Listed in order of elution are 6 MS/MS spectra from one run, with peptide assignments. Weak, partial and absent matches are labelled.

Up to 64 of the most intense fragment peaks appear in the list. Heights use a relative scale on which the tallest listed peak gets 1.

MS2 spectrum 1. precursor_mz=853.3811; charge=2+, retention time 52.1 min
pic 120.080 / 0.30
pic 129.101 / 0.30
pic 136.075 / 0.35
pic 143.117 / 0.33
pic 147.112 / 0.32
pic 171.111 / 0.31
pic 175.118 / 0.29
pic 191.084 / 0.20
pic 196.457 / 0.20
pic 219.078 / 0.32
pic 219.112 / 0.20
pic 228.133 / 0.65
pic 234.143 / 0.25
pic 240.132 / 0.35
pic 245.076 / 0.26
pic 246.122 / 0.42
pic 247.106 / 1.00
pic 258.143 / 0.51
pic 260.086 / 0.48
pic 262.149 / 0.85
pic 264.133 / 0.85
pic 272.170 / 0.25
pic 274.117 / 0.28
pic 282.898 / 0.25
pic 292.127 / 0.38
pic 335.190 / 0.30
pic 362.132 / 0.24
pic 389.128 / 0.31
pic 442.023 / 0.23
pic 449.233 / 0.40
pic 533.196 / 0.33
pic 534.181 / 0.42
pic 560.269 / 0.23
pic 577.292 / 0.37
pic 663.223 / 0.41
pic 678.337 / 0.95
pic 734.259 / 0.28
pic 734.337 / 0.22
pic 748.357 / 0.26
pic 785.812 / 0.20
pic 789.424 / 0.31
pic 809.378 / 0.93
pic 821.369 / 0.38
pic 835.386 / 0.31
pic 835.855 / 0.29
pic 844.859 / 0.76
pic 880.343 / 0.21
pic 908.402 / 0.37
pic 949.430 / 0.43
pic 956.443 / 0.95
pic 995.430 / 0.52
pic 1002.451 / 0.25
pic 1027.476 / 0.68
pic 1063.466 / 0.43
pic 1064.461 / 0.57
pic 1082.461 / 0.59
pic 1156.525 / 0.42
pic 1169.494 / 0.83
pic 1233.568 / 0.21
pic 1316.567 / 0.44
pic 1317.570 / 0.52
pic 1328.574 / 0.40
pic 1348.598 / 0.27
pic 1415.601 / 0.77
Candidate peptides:
* GISMFSSSSSSSSSNPR isolated at M+1 0.99
Fragment annotation: 175.118 [y1], 272.170 [y2], 560.269 [y5], 734.337 [y7], 821.369 [y8], 908.402 [y9], 995.430 [y10], 1082.461 [y11], 1169.494 [y12], 1316.567 [y13], 171.111 [b2], 258.143 [b3], 1064.461 [y11-H2O], 240.132 [b3-H2O], 143.117 [a2], 120.080 [imm. F], 1317.570 [y13 M+1]

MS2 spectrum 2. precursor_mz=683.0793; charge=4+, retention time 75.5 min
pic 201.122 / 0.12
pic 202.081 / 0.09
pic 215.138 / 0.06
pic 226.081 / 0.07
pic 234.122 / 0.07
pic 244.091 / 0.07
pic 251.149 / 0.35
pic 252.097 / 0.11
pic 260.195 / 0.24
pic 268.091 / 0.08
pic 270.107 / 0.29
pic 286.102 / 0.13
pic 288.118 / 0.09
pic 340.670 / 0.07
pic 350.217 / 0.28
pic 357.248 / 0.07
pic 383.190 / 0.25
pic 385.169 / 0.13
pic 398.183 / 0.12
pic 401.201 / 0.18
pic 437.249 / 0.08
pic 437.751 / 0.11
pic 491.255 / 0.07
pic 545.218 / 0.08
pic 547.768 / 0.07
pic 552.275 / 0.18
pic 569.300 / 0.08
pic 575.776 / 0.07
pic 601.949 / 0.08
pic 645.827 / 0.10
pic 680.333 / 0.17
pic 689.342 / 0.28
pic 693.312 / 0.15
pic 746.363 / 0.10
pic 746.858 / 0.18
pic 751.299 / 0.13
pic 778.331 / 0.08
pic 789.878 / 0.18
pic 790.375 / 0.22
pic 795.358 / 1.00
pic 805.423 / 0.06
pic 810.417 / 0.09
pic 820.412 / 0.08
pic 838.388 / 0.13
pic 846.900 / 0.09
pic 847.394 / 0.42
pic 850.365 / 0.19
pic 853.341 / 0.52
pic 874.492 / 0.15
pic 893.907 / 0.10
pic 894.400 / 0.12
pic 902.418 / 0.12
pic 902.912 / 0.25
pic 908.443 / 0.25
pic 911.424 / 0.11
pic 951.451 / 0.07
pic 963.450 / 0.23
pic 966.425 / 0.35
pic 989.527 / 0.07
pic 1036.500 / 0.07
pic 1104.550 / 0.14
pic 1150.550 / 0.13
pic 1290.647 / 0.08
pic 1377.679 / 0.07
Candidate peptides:
* IHVSDQDLQNSN(deam)SSVDDSRLEELK 0.80
* IHVSDQDLQNSNSSVDDSRLEELK isolated at M+1 0.10
* IHVSDQDLQN(deam)SNSSVDDSRLEELK 0.05
Fragment annotation under the best match: 260.195 [y2], 874.492 [y7], 437.751 [y7++], 989.527 [y8], 1104.550 [y9], 1290.647 [y11], 645.827 [y11++], 1377.679 [y12], 689.342 [y12++], 746.858 [y13++], 790.375 [y14++], 847.394 [y15++], 911.424 [y16++], 251.149 [b2], 350.217 [b3], 437.249 [b4], 552.275 [b5], 680.333 [b6], 340.670 [b6++], 795.358 [b7], 398.183 [b7++], 908.443 [b8], 1036.500 [b9], 1150.550 [b10], 575.776 [b10++], 838.388 [y15-H2O++], 902.418 [y16-H2O++], 902.912 [y16-NH3++], 778.331 [b7-NH3], 202.081 [int(NS)], 244.091 [int(DQ)]

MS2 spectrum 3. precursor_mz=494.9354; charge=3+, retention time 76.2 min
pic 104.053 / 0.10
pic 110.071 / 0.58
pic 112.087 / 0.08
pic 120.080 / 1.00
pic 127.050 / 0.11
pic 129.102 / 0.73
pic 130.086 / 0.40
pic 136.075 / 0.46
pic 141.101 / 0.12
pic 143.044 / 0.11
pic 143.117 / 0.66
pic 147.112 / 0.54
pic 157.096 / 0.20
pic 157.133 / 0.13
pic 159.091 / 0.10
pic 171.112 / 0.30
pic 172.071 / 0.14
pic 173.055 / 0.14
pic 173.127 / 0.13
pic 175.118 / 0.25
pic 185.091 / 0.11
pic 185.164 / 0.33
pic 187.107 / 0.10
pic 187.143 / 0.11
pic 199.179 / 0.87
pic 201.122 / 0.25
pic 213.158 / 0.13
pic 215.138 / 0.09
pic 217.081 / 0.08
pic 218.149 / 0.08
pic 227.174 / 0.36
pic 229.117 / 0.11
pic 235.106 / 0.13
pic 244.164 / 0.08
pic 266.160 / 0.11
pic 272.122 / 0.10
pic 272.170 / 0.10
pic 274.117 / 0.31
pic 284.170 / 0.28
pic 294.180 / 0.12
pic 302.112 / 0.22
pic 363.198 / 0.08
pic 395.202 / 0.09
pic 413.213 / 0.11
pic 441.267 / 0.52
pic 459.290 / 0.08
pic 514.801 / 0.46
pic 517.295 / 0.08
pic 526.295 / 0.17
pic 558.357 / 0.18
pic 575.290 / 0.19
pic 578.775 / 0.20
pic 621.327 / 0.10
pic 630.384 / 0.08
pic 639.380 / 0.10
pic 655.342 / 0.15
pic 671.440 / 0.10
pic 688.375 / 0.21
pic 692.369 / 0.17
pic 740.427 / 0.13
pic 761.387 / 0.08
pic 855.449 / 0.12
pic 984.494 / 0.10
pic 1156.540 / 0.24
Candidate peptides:
* ILVGDEDTLLEHK isolated at M+1 0.99
Fragment annotation: 147.112 [y1], 284.170 [y2], 413.213 [y3], 526.295 [y4], 639.380 [y5], 740.427 [y6], 855.449 [y7], 984.494 [y8], 1156.540 [y10], 578.775 [y10++], 227.174 [b2], 129.102 [y1-H2O], 130.086 [y1-NH3], 266.160 [y2-H2O], 395.202 [y3-H2O], 199.179 [a2], 272.122 [int(VGD)], 110.071 [imm. H]

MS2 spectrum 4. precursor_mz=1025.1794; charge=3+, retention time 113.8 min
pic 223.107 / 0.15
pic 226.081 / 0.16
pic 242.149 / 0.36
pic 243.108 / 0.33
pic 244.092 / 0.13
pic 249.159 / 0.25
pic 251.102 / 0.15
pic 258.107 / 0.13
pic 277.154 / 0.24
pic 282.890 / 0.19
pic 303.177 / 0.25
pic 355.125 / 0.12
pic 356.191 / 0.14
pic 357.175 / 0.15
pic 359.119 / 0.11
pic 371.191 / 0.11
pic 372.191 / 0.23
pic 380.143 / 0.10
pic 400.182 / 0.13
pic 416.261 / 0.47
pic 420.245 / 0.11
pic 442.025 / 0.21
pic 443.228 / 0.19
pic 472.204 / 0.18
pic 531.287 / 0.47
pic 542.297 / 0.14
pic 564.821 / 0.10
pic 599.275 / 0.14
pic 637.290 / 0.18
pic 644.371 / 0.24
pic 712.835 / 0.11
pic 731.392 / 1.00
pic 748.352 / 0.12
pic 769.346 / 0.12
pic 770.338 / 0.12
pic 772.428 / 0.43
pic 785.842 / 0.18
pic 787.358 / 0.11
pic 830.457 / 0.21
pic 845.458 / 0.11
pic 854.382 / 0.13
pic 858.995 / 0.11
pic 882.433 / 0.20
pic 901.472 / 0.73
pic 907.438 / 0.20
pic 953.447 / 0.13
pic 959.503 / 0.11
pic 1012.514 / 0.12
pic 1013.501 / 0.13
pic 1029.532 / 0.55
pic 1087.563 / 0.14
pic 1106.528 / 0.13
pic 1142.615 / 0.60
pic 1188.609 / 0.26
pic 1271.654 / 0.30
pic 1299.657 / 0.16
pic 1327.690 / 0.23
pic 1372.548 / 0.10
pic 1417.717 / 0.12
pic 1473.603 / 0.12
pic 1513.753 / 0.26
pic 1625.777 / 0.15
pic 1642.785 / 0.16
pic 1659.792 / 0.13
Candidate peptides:
* IQNQDSTISTQTLENQELQEQLDLQR isolated at M+1 0.98
Fragment annotation: 303.177 [y2], 416.261 [y3], 531.287 [y4], 644.371 [y5], 772.428 [y6], 901.472 [y7], 1029.532 [y8], 1142.615 [y9], 1271.654 [y10], 1513.753 [y12], 1642.785 [y13], 242.149 [b2], 356.191 [b3], 599.275 [b5], 787.358 [b7], 1625.777 [y13-NH3], 769.346 [b7-H2O], 882.433 [b8-H2O], 243.108 [int(QN)], 244.092 [int(QD)], 258.107 [int(QE)], 357.175 [int(LEN)], 371.191 [int(QEL)]

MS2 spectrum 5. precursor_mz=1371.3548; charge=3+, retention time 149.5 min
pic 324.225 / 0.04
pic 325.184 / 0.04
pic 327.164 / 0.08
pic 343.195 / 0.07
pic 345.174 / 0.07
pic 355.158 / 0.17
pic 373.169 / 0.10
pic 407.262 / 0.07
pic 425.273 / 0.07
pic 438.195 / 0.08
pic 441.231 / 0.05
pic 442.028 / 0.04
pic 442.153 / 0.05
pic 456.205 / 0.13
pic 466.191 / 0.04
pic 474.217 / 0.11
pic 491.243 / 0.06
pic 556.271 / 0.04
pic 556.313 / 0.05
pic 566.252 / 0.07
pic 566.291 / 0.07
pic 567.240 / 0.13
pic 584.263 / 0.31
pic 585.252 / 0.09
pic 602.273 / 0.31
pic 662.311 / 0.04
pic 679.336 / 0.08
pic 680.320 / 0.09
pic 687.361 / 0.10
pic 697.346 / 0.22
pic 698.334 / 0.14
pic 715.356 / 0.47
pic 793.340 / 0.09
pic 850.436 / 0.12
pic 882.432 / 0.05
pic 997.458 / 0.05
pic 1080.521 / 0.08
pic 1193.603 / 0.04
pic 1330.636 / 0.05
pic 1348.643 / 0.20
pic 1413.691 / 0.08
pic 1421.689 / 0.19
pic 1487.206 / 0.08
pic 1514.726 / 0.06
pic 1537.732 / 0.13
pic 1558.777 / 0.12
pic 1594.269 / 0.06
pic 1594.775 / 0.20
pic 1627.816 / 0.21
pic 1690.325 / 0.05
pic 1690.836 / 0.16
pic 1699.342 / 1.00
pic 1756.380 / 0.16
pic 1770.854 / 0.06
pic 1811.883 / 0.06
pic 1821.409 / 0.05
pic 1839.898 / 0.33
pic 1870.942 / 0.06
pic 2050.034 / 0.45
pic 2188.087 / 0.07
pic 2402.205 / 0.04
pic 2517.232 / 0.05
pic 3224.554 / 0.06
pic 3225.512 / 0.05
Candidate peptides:
* N(deam)GSITQIPILTMPNDDITHPIPDLTGYITEGQVYIDR 0.90
Fragment annotation: 566.291 [y4], 850.436 [y7], 1080.521 [y9], 1193.603 [y10], 1413.691 [y12], 1514.726 [y13], 1627.816 [y14], 1839.898 [y16], 2050.034 [y18], 1421.689 [y25++], 1487.206 [y26++], 1537.732 [y27++], 1594.269 [y28++], 1699.342 [y30++], 373.169 [b4], 474.217 [b5], 602.273 [b6], 715.356 [b7], 1690.325 [y30-H2O++], 1690.836 [y30-NH3++], 355.158 [b4-H2O], 456.205 [b5-H2O], 584.263 [b6-H2O], 585.252 [b6-NH3], 697.346 [b7-H2O], 698.334 [b7-NH3], 1558.777 [b29-NH3++], 345.174 [a4], 687.361 [a7], 324.225 [int(IPI)], 325.184 [int(ITQ-H2O)], 343.195 [int(ITQ)], 425.273 [int(PILT)], 442.153 [int(PNDD)], 491.243 [int(VYID)], 556.313 [int(PILTM)], 1594.775 [y28++ M+1]

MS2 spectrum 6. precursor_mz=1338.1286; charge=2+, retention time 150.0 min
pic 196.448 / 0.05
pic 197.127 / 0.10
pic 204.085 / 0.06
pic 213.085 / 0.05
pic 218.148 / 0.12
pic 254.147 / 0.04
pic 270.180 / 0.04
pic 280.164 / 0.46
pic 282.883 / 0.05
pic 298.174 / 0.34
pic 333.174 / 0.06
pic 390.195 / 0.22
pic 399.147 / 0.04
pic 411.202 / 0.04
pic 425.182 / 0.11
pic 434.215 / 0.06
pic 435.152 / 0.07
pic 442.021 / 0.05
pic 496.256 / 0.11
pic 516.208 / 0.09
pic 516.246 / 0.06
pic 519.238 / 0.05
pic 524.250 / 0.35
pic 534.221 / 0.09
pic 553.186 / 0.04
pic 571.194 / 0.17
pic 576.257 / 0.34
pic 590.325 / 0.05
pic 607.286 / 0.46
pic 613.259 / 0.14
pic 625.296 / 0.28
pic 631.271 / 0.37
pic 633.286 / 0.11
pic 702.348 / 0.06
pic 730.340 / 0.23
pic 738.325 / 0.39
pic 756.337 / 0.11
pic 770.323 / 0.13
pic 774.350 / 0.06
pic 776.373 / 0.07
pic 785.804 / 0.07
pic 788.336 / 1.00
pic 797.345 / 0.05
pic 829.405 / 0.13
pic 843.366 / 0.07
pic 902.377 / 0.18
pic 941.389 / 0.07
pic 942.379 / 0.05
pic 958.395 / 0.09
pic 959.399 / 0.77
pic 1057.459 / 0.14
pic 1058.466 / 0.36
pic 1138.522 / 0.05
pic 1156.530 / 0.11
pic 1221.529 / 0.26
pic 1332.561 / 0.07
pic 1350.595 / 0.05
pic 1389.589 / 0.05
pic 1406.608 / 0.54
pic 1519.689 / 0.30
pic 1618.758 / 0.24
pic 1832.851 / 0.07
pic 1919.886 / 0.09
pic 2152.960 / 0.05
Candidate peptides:
* C(pyrocam)IAPVTMSDVVLGQYVGNPDGEGDAK 0.70
Fragment annotation: 218.148 [y2], 333.174 [y3], 390.195 [y4], 519.238 [y5], 576.257 [y6], 788.336 [y8], 902.377 [y9], 959.399 [y10], 1058.466 [y11], 1221.529 [y12], 1406.608 [y14], 1519.689 [y15], 1618.758 [y16], 1832.851 [y18], 1919.886 [y19], 425.182 [b4], 524.250 [b5], 625.296 [b6], 756.337 [b7], 843.366 [b8], 958.395 [b9], 1057.459 [b10], 1156.530 [b11], 770.323 [y8-H2O], 941.389 [y10-H2O], 942.379 [y10-NH3], 1332.561 [y13-NH3], 1389.589 [y14-NH3], 607.286 [b6-H2O], 738.325 [b7-H2O], 1138.522 [b11-H2O], 496.256 [a5], 197.127 [int(PV)], 213.085 [int(PD)], 270.180 [int(VLG)], 280.164 [int(PVT-H2O)], 298.174 [int(PVT)], 399.147 [int(PDGE)], 435.152 [int(TMSD)], 516.246 [int(PVTMS)], 571.194 [int(PDGEGD)], 631.271 [int(PVTMSD)]

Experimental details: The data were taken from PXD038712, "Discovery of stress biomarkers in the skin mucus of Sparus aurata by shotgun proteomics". Species of origin: Sparus aurata. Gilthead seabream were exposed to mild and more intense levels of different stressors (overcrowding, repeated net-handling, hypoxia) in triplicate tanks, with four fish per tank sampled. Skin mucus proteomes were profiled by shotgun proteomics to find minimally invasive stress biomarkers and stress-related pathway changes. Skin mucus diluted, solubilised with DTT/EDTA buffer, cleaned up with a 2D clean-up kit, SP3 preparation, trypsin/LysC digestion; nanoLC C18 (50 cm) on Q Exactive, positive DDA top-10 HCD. Recorded for this sample: material: skin mucus; treatment: hypoxia. Proteins were proteolysed with trypsin. Instrument = Q Exactive.